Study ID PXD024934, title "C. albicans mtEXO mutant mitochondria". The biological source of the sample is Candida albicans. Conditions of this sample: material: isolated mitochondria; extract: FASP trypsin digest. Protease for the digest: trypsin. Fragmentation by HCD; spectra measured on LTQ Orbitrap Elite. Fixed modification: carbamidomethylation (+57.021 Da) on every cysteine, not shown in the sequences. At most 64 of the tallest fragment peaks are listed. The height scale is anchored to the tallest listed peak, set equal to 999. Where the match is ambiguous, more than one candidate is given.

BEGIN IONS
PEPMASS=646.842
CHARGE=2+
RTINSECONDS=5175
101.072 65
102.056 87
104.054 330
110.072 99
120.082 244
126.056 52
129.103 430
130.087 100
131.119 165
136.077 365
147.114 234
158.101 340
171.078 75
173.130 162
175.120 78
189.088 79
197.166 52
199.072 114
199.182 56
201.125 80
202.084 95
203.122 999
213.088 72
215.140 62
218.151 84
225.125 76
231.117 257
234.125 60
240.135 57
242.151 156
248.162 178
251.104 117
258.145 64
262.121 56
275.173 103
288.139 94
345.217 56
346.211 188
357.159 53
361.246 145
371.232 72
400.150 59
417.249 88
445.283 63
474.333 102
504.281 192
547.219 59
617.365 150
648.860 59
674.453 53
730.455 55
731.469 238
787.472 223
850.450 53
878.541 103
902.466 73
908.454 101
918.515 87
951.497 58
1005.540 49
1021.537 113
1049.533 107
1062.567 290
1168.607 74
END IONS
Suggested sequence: MVGSMGLLSAAGAK (confidence 0.99)
Modifications: none
Protein's organism: Candida albicans
Observed mass: 1291.669 Da
Fragment annotation: 147.11 y(1), 218.15 y(2), 275.17 y(3), 346.21 y(4), 417.25 y(5), 504.28 y(6), 617.37 y(7), 730.46 y(8), 787.47 y(9), 918.52 y(10), 1005.54 y(11), 1062.57 y(12), 231.12 b(2), 288.14 b(3), 129.10 y(1)-H2O, 130.09 y(1)-NH3, 201.13 y(2)-NH3, 258.15 y(3)-NH3, 357.16 b(4)-H2O, 203.12 a(2), 371.23 internal GLLS, 104.05 M immonium